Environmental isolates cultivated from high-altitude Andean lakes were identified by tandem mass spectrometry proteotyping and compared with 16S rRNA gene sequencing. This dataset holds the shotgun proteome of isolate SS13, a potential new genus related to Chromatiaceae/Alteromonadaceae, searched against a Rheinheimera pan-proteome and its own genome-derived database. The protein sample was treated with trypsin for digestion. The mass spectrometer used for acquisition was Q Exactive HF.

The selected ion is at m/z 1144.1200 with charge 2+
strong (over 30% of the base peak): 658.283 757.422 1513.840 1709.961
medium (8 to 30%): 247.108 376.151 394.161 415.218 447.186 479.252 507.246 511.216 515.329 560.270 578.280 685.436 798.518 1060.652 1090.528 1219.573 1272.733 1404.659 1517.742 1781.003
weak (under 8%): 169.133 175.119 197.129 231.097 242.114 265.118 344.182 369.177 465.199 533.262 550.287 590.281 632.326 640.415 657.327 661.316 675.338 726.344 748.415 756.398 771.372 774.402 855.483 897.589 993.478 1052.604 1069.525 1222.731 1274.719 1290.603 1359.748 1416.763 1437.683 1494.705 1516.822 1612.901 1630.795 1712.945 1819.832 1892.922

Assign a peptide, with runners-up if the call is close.
YTEIAPVPGSPDYVLGIINLR (near certain, 99%)

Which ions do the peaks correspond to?
1513.840 y14 | 1709.961 y16 | 757.422 y14++ | 1272.733 y11 | 376.151 b3-H2O | 1060.652 y9 | 394.161 b3 | 1781.003 y17 | 685.436 y6 | 507.246 b4 | 415.218 internal TEIA | 247.108 b2-H2O | 560.270 b5-H2O | 515.329 y4 | 798.518 y7 | 578.280 b5 | 479.252 a4 | 197.129 internal PV | 265.118 b2 | 675.338 b6 | 175.119 y1 | 344.182 internal TEI | 550.287 a5 | 897.589 y8 | 169.133 internal PV-CO | 774.402 b7 | 231.097 internal TE | 242.114 internal PGS | 855.483 y16++ | 748.415 y14-H2O++ | 756.398 b7-H2O | 657.327 b6-H2O | 1612.901 y15

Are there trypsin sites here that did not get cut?
No.

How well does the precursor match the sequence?
Computed m/z 1144.1203, giving -0.2 ppm error.